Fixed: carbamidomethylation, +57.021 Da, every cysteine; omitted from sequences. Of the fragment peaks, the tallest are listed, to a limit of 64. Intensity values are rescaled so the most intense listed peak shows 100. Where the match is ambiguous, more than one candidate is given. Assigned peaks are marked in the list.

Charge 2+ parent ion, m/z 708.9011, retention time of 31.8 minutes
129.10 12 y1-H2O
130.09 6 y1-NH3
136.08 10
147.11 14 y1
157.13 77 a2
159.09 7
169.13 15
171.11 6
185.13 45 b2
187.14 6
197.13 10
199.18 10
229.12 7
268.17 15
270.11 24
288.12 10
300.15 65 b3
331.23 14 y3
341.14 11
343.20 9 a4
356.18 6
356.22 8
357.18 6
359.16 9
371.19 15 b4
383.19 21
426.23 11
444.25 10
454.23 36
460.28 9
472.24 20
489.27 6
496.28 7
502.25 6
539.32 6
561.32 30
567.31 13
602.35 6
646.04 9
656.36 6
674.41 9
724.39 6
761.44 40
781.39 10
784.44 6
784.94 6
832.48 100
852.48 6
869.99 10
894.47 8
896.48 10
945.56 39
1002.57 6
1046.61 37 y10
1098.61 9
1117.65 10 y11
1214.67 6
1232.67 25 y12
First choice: ALDAVIESVTSALK, 0.90
Matched intensity: 34%
Cleavages seen: 5 of 13

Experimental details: The peptides result from digestion with trypsin. Acquisition was done on Orbitrap Astral.